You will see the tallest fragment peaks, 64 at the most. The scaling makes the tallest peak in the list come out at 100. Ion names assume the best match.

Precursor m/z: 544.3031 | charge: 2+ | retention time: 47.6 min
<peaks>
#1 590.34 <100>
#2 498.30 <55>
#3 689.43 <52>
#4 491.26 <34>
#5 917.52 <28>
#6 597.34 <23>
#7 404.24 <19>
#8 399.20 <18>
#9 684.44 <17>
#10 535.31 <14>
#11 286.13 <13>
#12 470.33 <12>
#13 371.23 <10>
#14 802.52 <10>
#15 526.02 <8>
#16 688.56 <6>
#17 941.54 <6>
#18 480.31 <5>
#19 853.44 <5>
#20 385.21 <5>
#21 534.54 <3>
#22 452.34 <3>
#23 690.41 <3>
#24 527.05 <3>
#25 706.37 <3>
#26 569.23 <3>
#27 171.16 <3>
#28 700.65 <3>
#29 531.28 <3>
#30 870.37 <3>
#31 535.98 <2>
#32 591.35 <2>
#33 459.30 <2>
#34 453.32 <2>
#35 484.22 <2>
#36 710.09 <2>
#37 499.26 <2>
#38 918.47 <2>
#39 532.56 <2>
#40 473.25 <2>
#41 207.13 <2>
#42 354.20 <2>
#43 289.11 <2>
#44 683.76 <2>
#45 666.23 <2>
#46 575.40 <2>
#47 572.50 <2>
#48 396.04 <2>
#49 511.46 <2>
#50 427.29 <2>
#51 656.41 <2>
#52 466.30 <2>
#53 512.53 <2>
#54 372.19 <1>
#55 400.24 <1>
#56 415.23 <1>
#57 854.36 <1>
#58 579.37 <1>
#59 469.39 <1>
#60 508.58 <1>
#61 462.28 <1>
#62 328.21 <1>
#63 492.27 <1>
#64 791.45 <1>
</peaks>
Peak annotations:
ion	m/z
b2	171.16
b3	286.13
a4	371.23
b4	399.20
b4 isotope	400.24
y4	404.24
y9^2	459.30
a5	470.33
b5-H2O	480.31
y5	491.26
y5 isotope	492.27
b5	498.30
b5 isotope	499.26
precursor-H2O^2	535.31
y6	590.34
y6 isotope	591.35
b6	597.34
b7	684.44
y7	689.43
y7 isotope	690.41
y8	802.52
b9-NH3	853.44
b9-NH3 isotope	854.36
b9	870.37
y9	917.52
y9 isotope	918.47
b10	941.54
Candidates:
1) GIDLVVSDAAK 99%
Modifications: none; Backbone bonds with an ion: 8 of 10

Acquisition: For digestion, trypsin was used. Instrument and fragmentation method: LTQ Orbitrap Velos, CID. Low-resolution MS/MS; allow 0.5 m/z on fragment masses.